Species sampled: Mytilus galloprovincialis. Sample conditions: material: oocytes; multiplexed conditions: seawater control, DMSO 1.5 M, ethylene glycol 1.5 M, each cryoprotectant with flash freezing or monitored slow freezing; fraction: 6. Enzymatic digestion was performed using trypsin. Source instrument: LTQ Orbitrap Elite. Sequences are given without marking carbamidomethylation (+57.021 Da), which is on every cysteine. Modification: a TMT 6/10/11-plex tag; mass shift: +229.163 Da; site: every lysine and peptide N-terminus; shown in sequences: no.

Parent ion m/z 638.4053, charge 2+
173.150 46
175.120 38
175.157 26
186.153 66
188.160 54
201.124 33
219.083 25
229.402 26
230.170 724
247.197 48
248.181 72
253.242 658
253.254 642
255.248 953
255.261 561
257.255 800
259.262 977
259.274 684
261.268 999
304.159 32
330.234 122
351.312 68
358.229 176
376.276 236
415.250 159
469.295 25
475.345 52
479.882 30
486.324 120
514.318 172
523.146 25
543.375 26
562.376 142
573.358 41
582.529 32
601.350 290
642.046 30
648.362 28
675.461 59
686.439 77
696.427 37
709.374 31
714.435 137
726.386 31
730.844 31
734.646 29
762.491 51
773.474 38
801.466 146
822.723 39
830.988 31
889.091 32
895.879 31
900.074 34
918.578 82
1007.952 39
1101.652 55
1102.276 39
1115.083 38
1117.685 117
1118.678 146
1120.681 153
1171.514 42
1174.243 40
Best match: QGVSISVK (near certain, 99%)
PTMs: only the fixed ones
Explained intensity: 26%
Protein's organism: Mytilus galloprovincialis
Observed mass: 1274.796 Da
Residues the ladder does not order: none
Assignments: 230.17 [cleaved tag] | 330.23 [a1+] | 358.23 [b1+] | 376.28 [y1+] | 415.25 [b2+] | 475.35 [y2+] | 486.32 [a3+] | 514.32 [b3+] | 562.38 [y3+] | 573.36 [a4+] | 601.35 [b4+] | 675.46 [y4+] | 686.44 [a5+] | 696.43 [b5-H2O+] | 714.44 [b5+] | 762.49 [y5+] | 773.47 [a6+] | 801.47 [b6+] | 918.58 [y7+]